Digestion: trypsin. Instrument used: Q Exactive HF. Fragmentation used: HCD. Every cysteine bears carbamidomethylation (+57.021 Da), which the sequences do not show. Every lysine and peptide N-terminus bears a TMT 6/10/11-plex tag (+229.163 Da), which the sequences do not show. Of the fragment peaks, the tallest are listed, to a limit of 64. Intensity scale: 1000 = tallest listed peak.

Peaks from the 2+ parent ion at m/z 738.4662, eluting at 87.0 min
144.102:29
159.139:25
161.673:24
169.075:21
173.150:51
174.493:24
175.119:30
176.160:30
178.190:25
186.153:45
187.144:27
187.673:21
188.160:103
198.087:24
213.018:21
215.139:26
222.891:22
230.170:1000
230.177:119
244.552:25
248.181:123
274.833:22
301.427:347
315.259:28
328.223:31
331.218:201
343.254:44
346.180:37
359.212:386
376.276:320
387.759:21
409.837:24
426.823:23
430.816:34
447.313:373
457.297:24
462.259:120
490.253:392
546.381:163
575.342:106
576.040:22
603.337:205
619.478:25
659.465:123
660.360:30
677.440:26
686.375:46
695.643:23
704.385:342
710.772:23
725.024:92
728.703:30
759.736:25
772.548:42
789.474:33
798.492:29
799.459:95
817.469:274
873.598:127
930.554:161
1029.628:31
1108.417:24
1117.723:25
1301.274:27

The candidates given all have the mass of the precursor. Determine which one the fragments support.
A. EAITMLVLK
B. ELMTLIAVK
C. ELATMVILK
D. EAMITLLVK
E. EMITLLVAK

Candidate E. b and y ions with a match: 3 for A, 11 for B, 3 for C, 3 for D and 14 for E.

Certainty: very strong
Ion assignments: [(187.14, "int. IT-CO"), (215.14, "int. IT"), (230.17, "cleaved tag"), (328.22, "int. ITL"), (331.22, "a1"), (346.18, "int. MIT"), (359.21, "b1"), (376.28, "y1"), (447.31, "y2"), (462.26, "a2"), (490.25, "b2"), (546.38, "y3"), (575.34, "a3"), (603.34, "b3"), (659.47, "y4"), (686.38, "b4-H2O"), (704.39, "b4"), (772.55, "y5"), (789.47, "a5"), (799.46, "b5-H2O"), (817.47, "b5"), (873.60, "y6"), (930.55, "b6"), (1029.63, "b7"), (1117.72, "y8")]